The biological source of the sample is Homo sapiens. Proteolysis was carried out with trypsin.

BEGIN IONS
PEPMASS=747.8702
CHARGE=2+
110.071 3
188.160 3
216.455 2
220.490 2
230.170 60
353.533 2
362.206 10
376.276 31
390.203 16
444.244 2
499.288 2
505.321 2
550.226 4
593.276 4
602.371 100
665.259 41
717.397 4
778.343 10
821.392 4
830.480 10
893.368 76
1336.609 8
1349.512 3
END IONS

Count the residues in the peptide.
8 residues.

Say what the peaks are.
* 230.170 = intact tag
* 362.206 = a1
* 376.276 = y1
* 390.203 = b1
* 505.321 = y2
* 550.226 = b2
* 602.371 = y3
* 665.259 = b3
* 717.397 = y4
* 778.343 = b4
* 830.480 = y5
* 893.368 = b5

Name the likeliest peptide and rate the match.
  (tmt)-C(cam)C(cam)DLDPEK(tmt) | 0.99

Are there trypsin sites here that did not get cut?
No missed sites.

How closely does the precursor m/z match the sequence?
The mass error is -0.1 ppm, as the calculated m/z is 747.8703.

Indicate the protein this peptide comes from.
LIM domain kinase 1 (LIMK1, P53667), residues 586 to 593.

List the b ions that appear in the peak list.
b1, b2, b3, b4 and b5.